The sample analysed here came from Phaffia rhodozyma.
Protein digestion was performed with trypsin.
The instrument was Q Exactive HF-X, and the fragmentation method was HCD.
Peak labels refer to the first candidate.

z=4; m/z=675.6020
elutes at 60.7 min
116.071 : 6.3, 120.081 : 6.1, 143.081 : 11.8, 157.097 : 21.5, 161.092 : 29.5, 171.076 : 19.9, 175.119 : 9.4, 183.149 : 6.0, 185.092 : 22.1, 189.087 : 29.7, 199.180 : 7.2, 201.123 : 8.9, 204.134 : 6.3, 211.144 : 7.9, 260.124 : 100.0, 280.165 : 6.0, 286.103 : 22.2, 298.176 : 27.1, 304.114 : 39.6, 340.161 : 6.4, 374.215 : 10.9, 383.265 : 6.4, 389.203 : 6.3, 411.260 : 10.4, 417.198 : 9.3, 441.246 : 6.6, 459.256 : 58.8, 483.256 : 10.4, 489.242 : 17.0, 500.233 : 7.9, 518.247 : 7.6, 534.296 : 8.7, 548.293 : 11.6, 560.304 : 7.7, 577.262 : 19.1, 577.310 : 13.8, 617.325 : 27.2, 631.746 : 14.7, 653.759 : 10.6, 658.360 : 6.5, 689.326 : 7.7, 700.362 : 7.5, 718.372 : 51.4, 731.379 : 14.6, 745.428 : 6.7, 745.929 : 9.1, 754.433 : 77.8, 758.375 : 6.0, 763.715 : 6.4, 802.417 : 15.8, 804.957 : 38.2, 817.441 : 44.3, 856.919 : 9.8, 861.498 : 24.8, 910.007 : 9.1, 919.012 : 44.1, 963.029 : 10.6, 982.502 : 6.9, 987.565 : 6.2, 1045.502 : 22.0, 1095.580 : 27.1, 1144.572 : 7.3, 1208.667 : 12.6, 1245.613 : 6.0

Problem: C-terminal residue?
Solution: R, that is, arginine.

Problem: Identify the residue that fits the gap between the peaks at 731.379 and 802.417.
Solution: Measured gap 71.038 versus residue mass 71.037: a match to alanine (A).

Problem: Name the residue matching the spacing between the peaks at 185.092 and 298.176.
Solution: The gap comes to 113.084. The residue that fits is leucine or isoleucine (L/I), residue mass 113.084.

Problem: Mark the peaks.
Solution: [(175.119, "y1 +R"), (374.215, "y3 +QA"), (489.242, "y4 +D"), (731.379, "y5 +K[+114.0429]"), (802.417, "y6 +A"), (1045.502, "y8 +DQ"), (1144.572, "y9 +V"), (1245.613, "y10 +T"), (856.919, "y14++"), (763.715, "y19+++"), (185.092, "b2 +SP"), (298.176, "b3 +L"), (411.260, "b4 +L"), (987.565, "b9"), (280.165, "b3-H2O"), (534.296, "b10-NH3++"), (157.097, "a2"), (383.265, "a4")]

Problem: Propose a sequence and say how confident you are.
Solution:
- SPLLPTHLQPNQQTVDQAK[+114.0429]DQAR, 99%
Further peaks fit a co-eluting peptide: TSDLTPRPNIIVTGTPGTGK (3+), giving b2 189.087, y2 204.134, b3 304.114, b4 417.198, y5 459.256, b5 518.247, y6 560.304, y7 617.325, y8 718.372, y9 817.441, b10 1095.580, b11 1208.667